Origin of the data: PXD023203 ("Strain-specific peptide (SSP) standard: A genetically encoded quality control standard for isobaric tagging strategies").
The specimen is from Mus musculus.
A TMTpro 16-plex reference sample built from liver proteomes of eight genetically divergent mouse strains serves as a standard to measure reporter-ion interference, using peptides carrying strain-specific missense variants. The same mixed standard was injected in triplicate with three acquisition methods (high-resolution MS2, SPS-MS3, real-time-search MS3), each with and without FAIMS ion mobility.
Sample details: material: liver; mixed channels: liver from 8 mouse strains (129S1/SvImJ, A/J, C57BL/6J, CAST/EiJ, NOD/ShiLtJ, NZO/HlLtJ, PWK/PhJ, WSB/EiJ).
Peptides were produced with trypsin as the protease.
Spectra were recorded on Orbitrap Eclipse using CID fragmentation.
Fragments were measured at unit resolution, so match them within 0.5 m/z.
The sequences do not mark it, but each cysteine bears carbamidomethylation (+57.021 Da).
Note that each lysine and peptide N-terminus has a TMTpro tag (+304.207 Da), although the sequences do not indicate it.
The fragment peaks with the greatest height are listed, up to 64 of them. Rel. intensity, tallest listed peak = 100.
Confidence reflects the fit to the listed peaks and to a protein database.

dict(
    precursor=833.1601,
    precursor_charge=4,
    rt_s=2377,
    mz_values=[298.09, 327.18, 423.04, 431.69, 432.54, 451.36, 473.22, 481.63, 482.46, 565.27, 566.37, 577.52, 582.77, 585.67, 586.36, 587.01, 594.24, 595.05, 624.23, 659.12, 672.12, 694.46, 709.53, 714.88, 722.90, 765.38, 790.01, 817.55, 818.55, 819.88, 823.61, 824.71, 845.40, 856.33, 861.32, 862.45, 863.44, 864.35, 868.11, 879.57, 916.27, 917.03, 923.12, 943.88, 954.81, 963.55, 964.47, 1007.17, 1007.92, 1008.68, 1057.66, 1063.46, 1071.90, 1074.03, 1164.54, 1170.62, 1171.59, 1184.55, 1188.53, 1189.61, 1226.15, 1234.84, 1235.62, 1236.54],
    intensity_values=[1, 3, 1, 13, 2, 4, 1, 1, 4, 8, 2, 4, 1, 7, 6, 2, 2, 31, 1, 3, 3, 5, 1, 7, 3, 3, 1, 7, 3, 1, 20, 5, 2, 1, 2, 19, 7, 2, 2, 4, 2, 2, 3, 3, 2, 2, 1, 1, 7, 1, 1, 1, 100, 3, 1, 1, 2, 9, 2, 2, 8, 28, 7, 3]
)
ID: MQVDQEEPHTEEQQQPQTPAENK (near certain, 99%)
Error: -0.4 ppm
Share of listed intensity explained: 59%
Source protein: Heat shock 70 kDa protein 4 (Hspa4, Q99L75)
Residues: 522-544
Species: Mus musculus
Precursor neutral mass: 3328.611 Da
Interpreted peaks: 1071.90: b15^2+ | 595.05: y8^2+ | 1234.84: b18^2+ | 862.45: y5 | 431.69: y5^2+ | 565.27: y2 | 863.44: y5 isotope | 694.46: y3 | 879.57: b12^2+ | 451.36: y1 | 482.46: y6^2+ | 765.38: y4 | 963.55: y6 | 566.37: y2 isotope | 964.47: y6 isotope